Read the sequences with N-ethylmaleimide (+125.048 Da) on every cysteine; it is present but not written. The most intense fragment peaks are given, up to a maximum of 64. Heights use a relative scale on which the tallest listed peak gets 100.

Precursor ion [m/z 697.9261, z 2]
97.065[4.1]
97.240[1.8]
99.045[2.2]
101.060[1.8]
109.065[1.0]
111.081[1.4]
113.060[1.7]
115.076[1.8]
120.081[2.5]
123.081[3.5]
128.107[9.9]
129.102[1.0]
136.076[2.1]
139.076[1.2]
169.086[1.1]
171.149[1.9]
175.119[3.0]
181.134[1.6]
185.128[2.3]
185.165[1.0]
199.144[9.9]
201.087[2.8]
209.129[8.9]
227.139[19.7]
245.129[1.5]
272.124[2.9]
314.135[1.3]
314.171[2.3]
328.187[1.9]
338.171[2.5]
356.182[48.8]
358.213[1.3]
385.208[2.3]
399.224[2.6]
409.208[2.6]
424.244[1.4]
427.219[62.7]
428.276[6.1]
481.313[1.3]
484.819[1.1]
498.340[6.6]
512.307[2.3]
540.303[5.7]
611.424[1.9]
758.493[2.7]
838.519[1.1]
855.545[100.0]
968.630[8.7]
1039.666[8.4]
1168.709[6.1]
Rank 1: [Acetyl]-IAEALPFLPLLR
Match confidence: 85%
Competing matches: none
Modifications: acetylation on the N-terminus
Molecular formula: C68H111N15O16
Mass error: +3.1 ppm
Explained intensity: 91%
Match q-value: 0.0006
Measured neutral mass: 1393.838 Da
Stretches of unproven order: I1-A2, P9-L11
Peak assignments: imm(F) = 120.081; a1 = 128.107; y1 = 175.119; internal-AL = 185.128; a2 = 199.144; internal-AE = 201.087; b2-H2O = 209.129; b2 = 227.139; internal-PF = 245.129; internal-AEA = 272.124; internal-EAL = 314.171; a3 = 328.187; b3-H2O = 338.171; b3 = 356.182; internal-LPF = 358.213; internal-AEAL = 385.208; a4 = 399.224; b4-H2O = 409.208; b4 = 427.219; y7 2+ = 428.276; y4-NH3 = 481.313; y8 2+ = 484.819; y4 = 498.340; a5 = 512.307; b5 = 540.303; y5 = 611.424; y6 = 758.493; y7-NH3 = 838.519; y7 = 855.545; y8 = 968.630; y9 = 1039.666; y10 = 1168.709

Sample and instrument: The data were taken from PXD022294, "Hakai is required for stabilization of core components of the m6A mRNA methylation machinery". The sample derives from Drosophila melanogaster. Digestion was done with trypsin. Recorded with HCD fragmentation (instrument: Q Exactive Plus).